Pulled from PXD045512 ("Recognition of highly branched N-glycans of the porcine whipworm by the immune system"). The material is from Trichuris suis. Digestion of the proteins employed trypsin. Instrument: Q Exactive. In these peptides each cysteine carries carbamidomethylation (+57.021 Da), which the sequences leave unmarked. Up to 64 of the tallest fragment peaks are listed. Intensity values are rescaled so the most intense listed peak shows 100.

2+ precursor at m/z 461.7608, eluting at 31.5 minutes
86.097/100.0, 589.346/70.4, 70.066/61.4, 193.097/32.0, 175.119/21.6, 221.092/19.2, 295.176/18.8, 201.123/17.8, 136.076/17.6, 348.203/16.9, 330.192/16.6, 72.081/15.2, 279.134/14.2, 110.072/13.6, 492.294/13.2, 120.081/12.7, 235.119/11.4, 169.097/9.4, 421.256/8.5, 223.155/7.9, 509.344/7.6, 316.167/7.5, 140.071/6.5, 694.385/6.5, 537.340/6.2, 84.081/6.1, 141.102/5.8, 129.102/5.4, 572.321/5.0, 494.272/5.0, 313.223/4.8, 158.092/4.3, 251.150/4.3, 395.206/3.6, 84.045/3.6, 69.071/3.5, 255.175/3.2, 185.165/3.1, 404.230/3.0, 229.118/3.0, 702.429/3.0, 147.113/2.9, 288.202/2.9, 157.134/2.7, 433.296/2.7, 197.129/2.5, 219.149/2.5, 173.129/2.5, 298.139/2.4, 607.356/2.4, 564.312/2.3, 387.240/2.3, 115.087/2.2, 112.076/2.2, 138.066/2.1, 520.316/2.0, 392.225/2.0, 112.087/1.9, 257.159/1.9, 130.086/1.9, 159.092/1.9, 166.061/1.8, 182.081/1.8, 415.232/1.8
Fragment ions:
175.119  y1
421.256  y3
492.294  y4
589.346  y5
295.176  y5^2
702.429  y6
221.092  b2
158.092  y1-NH3
257.159  y2-NH3
404.230  y3-NH3
572.321  y5-NH3
316.167  b3-H2O
193.097  a2
141.102  int PA-CO
169.097  int PA
415.232  int PAFV
70.066  imm. P
72.081  imm. V
86.097  imm. L/I
112.087  imm. R-NH3
120.081  imm. F
136.076  imm. Y
Peptide call: GYIPAFVR
Reliability: firm
Alternatives: -
Modified residues: none; Cleavages seen: 5 of 7; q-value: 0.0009; Source protein: Mitochondrial dicarboxylate carrier (M513_04229, A0A085MC49); Position in protein: 259-266; Taxon: Trichuris suis; Measured neutral mass: 921.507 Da